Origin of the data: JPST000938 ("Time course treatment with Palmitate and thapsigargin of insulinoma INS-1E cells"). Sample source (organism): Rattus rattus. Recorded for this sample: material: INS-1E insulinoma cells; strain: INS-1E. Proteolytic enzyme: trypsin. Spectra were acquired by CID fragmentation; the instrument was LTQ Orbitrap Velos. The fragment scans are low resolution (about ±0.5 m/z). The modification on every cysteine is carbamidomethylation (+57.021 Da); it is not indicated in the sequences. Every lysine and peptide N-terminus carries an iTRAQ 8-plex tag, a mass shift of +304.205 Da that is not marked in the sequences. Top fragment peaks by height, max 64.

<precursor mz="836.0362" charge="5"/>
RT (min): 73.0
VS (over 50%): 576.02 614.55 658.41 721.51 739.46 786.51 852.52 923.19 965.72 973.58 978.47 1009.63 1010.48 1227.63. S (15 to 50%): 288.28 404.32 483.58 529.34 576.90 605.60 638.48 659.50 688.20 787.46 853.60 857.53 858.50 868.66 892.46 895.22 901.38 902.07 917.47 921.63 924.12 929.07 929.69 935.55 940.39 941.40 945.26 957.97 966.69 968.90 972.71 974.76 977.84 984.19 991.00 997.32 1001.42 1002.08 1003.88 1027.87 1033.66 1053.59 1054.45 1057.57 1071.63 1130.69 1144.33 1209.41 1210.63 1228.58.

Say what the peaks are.
288.28 is y2; 404.32 is b1; 529.34 is y4; 614.55 is y11^2; 638.48 is b3; 658.41 is y5; 659.50 is y5+i; 739.46 is b4; 786.51 is y6; 787.46 is y6+i; 852.52 is b5; 853.60 is b5+i; 857.53 is y7; 858.50 is y7+i; 945.26 is y17^2; 965.72 is b6; 966.69 is b6+i; 1009.63 is y25^3; 1130.69 is y10; 1209.41 is b17^2; 1227.63 is y11; 1228.58 is y11+i

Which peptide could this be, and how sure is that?
VYATILNAGTNTDGCKEQGVTFPSGEAQEQLIR - 99%